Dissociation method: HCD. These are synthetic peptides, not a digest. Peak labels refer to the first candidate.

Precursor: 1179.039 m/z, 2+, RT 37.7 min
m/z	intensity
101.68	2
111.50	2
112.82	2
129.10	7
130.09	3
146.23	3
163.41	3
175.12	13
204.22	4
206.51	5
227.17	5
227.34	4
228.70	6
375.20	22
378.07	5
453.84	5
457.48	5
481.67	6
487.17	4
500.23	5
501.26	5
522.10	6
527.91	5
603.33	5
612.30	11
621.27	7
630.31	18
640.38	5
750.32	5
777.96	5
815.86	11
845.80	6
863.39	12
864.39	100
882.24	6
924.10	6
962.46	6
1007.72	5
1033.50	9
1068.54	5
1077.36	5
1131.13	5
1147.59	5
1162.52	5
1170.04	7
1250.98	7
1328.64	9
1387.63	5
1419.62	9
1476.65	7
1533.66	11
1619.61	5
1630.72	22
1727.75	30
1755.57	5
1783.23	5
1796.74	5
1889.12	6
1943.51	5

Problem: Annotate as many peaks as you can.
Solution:
* 175.12 = y1
* 375.20 = y3
* 501.26 = b5
* 612.30 = b6-H2O
* 621.27 = y5
* 630.31 = b6
* 750.32 = y6
* 815.86 = y15++
* 863.39 = y7
* 864.39 = y16++
* 962.46 = y8
* 1033.50 = y9
* 1170.04 = p-H2O++
* 1419.62 = y12
* 1476.65 = y13
* 1533.66 = y14
* 1630.72 = y15
* 1727.75 = y16

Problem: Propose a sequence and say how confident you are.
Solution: KLDGSEPPGGPC(cam)EAVLEMDAER [confident]